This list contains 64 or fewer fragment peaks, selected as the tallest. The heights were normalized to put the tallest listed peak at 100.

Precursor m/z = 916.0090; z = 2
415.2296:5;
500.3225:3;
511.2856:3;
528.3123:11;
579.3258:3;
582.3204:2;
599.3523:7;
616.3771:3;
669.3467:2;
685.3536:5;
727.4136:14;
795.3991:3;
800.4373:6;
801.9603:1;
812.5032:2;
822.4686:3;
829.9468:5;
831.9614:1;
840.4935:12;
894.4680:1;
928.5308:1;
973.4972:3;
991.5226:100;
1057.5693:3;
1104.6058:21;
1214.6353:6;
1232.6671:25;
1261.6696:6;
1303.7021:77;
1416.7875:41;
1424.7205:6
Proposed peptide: (+57.02)-ATGKIAQIPVSEAYLGR (confidence 0.60); else ATGK(+57.02)IAQIPVSEAYLGR (confidence 0.15); else other (confidence 0.25)
These differ only in where the modification sits.
Annotation (best match):
- y9, 991.52
- y12, 1303.70
- y13, 1416.79
- y11, 1232.67
- y10, 1104.61
- b7, 727.41
- b8, 840.49
- b5, 528.31
- b6, 599.35
- b15++, 800.44
- b4, 415.23
- y5, 579.33
- y7, 795.40
- b5-NH3, 511.29
- a5, 500.32
- b6-NH3, 582.32
- a8, 812.50
- y8, 894.47

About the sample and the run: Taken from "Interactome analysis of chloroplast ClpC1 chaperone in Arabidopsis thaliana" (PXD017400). This sample is of Arabidopsis thaliana origin. Sample conditions: material: rosette leaf, StrepTactin affinity eluate. The proteins underwent trypsin digestion. The spectra were recorded on Q Exactive.